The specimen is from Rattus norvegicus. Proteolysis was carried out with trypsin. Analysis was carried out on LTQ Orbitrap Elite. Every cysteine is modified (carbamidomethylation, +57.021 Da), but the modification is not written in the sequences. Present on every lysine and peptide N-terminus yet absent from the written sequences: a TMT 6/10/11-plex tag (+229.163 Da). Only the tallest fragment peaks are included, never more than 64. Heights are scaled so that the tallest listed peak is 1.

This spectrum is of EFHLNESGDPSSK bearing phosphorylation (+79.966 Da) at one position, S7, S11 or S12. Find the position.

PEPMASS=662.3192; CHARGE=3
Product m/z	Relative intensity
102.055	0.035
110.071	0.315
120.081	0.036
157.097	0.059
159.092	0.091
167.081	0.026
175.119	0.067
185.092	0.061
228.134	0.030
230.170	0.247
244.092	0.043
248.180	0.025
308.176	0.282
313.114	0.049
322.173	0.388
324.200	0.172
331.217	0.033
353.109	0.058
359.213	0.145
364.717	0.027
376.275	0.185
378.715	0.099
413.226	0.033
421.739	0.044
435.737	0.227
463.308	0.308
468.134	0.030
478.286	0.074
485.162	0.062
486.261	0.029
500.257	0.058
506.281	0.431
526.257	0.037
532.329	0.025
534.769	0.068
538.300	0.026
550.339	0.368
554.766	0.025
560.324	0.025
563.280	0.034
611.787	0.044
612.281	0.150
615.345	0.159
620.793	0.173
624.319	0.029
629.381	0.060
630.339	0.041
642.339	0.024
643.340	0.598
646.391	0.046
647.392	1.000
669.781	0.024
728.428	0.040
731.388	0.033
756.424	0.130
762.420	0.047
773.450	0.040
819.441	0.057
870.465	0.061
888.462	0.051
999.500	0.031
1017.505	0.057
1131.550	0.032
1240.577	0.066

Answer: S7 (EFHLNES(ph)GDPSSK). When tested against y4++ at 324.200, y3 at 550.339 and y4 at 647.392, the placement at S7 holds and the placement at S11 does not. S7, not S12, is consistent with y2 at 463.308, y3 at 550.339 and y4 at 647.392.

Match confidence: almost certain
Peaks accounted for: imm(E) (102.06), imm(H) (110.07), imm(F) (120.08), PS-CO internal (157.10), PS-H2O internal (167.08), PS internal (185.09), LN internal (228.13), whole tag (230.17), NE internal (244.09), b3++ (322.17), y4++ (324.20), a1 (331.22), b1 (359.21), y1 (376.28), b4++ (378.72), b5++ (435.74), y2 (463.31), a2 (478.29), b6++ (500.26), b2 (506.28), y3-H2O (532.33), b7-H3PO4++ (534.77), y3 (550.34), b8-H3PO4++ (563.28), a3 (615.35), b9-H3PO4++ (620.79), y4-H2O (629.38), b3 (643.34), y4 (647.39), b9++ (669.78), a4 (728.43), b4 (756.42), y5 (762.42), y6 (819.44), b5 (870.47), y7-H3PO4 (888.46), b6 (999.50), y8-H3PO4 (1017.51), y9-H3PO4 (1131.55), b9-H3PO4 (1240.58)